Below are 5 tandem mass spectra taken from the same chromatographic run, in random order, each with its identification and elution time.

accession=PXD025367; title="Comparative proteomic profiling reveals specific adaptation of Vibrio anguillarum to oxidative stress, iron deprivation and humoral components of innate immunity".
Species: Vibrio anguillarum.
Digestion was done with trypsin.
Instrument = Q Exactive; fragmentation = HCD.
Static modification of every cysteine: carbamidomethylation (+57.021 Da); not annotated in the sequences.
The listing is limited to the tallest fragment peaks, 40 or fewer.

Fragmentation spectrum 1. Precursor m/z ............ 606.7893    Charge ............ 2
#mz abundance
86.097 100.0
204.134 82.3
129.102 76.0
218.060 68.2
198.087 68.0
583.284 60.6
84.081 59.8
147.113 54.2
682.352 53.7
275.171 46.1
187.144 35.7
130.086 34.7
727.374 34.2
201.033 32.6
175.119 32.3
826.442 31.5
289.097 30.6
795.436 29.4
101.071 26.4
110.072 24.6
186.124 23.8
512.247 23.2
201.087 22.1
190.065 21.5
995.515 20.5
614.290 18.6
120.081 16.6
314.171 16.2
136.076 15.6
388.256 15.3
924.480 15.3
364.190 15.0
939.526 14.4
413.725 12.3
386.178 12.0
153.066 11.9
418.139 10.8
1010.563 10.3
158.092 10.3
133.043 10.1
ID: GCAELVASSYR
How sure: 0.99
Assignments: imm(L/I) (86.097), b2 (218.060), y5 (583.284), y6 (682.352), y1 (175.119), b3 (289.097), y7 (795.436), y4 (512.247), a2 (190.065), y9 (995.515), internal AEL (314.171), imm(Y) (136.076), y8 (924.480), b4 (418.139), y1-NH3 (158.092), imm(C(cam)) (133.043)
Likely also present: RNDEVIVLAGK/2 at m/z 607.35, with y1 (147.113), y2 (204.134), y3 (275.171), b3 (386.178), y4 (388.256), b5 (614.290), b6 (727.374), b7 (826.442), b8 (939.526), b9 (1010.563)
tR = 15.8 min

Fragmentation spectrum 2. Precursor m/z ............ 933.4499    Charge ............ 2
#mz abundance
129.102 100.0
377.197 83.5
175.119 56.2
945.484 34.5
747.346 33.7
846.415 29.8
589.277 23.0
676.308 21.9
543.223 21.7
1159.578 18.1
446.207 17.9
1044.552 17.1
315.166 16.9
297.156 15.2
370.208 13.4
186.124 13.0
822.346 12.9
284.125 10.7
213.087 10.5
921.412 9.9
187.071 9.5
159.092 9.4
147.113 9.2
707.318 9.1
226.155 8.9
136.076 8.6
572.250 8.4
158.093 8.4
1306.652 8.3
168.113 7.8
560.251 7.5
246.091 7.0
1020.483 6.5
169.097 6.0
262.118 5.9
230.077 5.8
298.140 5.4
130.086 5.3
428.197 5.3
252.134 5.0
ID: KGEMNFDVVVASPDAMR
How sure: 0.99
Assignments: y3 (377.197), y1 (175.119), y9 (945.484), y7 (747.346), y8 (846.415), y5 (589.277), y6 (676.308), b5-NH3 (543.223), y11 (1159.578), b4 (446.207), y10 (1044.552), b3 (315.166), b3-H2O (297.156), b2 (186.124), b7 (822.346), internal PDA (284.125), internal PD (213.087), b8 (921.412), internal GE (187.071), b6 (707.318), y5-NH3 (572.250), y1-NH3 (158.093), y12 (1306.652), b2-H2O (168.113), b5 (560.251), internal MN (246.091), b9 (1020.483), b2-NH3 (169.097), internal NF (262.118), b3-NH3 (298.140), b4-H2O (428.197)
tR = 26.9 min

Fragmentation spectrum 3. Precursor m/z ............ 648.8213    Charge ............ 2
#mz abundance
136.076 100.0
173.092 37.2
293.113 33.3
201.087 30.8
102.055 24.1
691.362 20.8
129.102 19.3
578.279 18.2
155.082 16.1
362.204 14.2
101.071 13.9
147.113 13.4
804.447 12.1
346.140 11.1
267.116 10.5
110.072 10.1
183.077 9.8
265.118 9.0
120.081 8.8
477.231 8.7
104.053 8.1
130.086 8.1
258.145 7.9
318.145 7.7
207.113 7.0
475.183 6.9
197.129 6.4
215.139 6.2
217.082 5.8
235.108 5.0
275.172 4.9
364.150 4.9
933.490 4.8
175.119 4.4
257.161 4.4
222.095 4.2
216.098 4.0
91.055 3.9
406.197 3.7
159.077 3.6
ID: EAYEILTDSQK
How sure: 0.99
Assignments: imm(Y) (136.076), a2 (173.092), internal YE (293.113), b2 (201.087), a1 (102.055), y6 (691.362), y1-H2O (129.102), y5 (578.279), y3 (362.204), imm(Q) (101.071), y1 (147.113), y7 (804.447), b3-H2O (346.140), b2-H2O (183.077), internal YE-CO (265.118), y4 (477.231), y1-NH3 (130.086), y2-NH3 (258.145), internal AY-CO (207.113), b4-H2O (475.183), internal LT-H2O (197.129), internal LT (215.139), internal TD (217.082), internal AY (235.108), y2 (275.172), b3 (364.150), y8 (933.490), y2-H2O (257.161), internal SQ (216.098), internal YEI (406.197)
tR = 19.3 min

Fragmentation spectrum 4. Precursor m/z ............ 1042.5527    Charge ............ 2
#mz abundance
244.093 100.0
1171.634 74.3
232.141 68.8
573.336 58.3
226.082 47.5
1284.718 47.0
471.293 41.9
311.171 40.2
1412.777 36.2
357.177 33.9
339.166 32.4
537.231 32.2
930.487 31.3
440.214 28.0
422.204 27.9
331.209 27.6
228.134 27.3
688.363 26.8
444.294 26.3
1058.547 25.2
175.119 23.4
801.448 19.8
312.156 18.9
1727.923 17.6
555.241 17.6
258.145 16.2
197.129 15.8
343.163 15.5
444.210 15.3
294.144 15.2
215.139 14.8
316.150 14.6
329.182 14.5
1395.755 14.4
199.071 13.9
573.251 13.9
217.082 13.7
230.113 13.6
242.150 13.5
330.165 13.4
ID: ENITDVQILQEIDELVGR
How sure: 0.99
Assignments: b2 (244.093), y10 (1171.634), y2 (232.141), y5 (573.336), b2-H2O (226.082), y11 (1284.718), y12 (1412.777), b3 (357.177), b3-H2O (339.166), y8 (930.487), b4-H2O (440.214), y3 (331.209), internal NI (228.134), y6 (688.363), y4 (444.294), y9 (1058.547), y1 (175.119), y7 (801.448), internal ITD-H2O (312.156), y15 (1727.923), b5-H2O (555.241), internal IT-H2O (197.129), internal DVQ (343.163), internal NITD (444.210), internal IT (215.139), internal TDV (316.150), a3 (329.182), y12-NH3 (1395.755), internal TD-H2O (199.071), b5 (573.251), internal TD (217.082), internal QI (242.150), internal ITD (330.165)
tR = 65.8 min

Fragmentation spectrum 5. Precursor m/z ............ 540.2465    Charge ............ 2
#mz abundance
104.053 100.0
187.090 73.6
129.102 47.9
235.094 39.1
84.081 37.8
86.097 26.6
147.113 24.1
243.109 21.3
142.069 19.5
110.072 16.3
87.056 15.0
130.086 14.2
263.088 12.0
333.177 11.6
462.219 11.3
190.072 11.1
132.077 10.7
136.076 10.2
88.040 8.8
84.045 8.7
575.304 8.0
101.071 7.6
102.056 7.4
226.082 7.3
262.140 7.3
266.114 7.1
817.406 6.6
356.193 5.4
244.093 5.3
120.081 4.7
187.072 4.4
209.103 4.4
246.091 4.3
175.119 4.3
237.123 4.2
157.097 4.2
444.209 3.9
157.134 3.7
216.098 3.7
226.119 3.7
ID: MMNQIEADK
How sure: 0.99
Assignments: imm(M) (104.053), y1-H2O (129.102), a2 (235.094), imm(K-NH3) (84.081), imm(L/I) (86.097), y1 (147.113), internal NQ (243.109), imm(N) (87.056), y1-NH3 (130.086), b2 (263.088), y3 (333.177), y4 (462.219), imm(D) (88.040), imm(E-H2O) (84.045), y5 (575.304), imm(Q) (101.071), imm(E) (102.056), y2 (262.140), y7 (817.406), internal NQI (356.193), internal AD (187.072), internal MN (246.091), y4-H2O (444.209)
tR = 13.2 min